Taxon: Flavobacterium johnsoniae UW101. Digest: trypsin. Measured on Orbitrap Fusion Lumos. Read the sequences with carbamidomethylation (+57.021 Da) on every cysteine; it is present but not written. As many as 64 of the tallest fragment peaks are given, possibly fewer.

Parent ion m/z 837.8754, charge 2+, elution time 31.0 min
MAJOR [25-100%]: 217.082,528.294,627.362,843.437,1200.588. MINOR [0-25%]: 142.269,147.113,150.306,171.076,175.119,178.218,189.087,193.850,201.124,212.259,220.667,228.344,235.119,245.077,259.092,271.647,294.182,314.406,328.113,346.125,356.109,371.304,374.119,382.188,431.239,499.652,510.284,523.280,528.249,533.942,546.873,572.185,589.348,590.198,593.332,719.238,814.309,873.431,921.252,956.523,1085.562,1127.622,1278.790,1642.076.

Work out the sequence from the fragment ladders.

Precursor at m/z 837.8754 and 2+, hence neutral mass 1673.736 Da.

The y series is read from the C-terminus and starts from water plus a proton (19.018):
y1 147.113: +128.095 = K
y2 294.182: +147.069 = F
y3 431.239: +137.057 = H
y4 528.294: +97.055 = P
y5 627.362: +99.068 = V
y7 843.437: +216.075 = maybe D + T, or E + S; order not shown
y8 956.523: +113.086 = L/I
y9 1085.562: +129.039 = E
y10 1200.588: +115.026 = D
Beyond the last y ion, up to the whole peptide (MH+): 474.16 = residues not identified by this step

Stepping through the b ions from the N-terminus, beginning from a proton (1.007):
b2 217.082: +216.075 = maybe D + T, or E + S; order not shown
b3 346.125: +129.043 = E
b5 590.198: +244.073 = maybe D + E, or M(+15.99) + P; order not shown
b6 719.238: +129.040 = E

The complement of y 1200.588 lies 129.04 from b 346.125: E

These singly charged ions give only part of the sequence: [216.075 Da]EEDEL[216.075 Da]VPHFK. Each L may be isoleucine.

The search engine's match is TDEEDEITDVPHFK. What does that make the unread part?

216.075: TD, 216.075 by calculation
216.075: TD, 216.075 by calculation
Its calculated mass is 1673.742 Da, and the precursor gives 1673.736.

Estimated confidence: 99%
What each peak is: {"y1": 147.113, "a2": 189.087, "b2": 217.082, "int(PH)": 235.119, "int(DE)": 245.077, "int(EE)": 259.092, "y2": 294.182, "b3-H2O": 328.113, "b3": 346.125, "int(DEE-H2O)": 356.109, "int(DEE)": 374.119, "int(PHF)": 382.188, "y3": 431.239, "y4-H2O": 510.284, "y4": 528.294, "b5-H2O": 572.185, "b5": 590.198, "y5": 627.362, "b6": 719.238, "b7-H2O": 814.309, "y7": 843.437, "y8": 956.523, "y9": 1085.562, "y10": 1200.588}